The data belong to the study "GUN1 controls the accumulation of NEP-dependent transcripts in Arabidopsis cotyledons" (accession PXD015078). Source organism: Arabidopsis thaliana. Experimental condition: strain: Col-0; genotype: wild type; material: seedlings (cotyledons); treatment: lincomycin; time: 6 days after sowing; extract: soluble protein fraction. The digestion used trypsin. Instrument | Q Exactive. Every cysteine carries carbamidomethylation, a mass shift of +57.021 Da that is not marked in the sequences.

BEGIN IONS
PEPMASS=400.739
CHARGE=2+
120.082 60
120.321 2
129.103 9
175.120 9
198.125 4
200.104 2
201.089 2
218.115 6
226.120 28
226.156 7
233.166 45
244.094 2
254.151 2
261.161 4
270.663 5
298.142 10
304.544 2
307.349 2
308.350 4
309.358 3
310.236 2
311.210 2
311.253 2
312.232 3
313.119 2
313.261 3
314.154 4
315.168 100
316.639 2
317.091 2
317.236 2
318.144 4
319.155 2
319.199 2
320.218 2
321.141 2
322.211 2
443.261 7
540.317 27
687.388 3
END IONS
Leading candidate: IFPKPQA [fairly confident] or LFPKPQA [doubtful]
The I/L forms fit the peaks equally well.
PTMs: none
Share of listed intensity explained: 82%
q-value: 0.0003
Observed mass: 799.463 Da
Stretches of unproven order: Q6-A7
Interpreted peaks, taking the likeliest candidate: 218.12 is y2, 315.17 is y3, 443.26 is y4, 540.32 is y5, 270.66 is y5^2, 687.39 is y6, 261.16 is b2, 200.10 is y2-H2O, 201.09 is y2-NH3, 298.14 is y3-NH3, 233.17 is a2, 198.13 is internal PQ-CO, 226.12 is internal PQ, 226.16 is internal PK, 120.08 is F immonium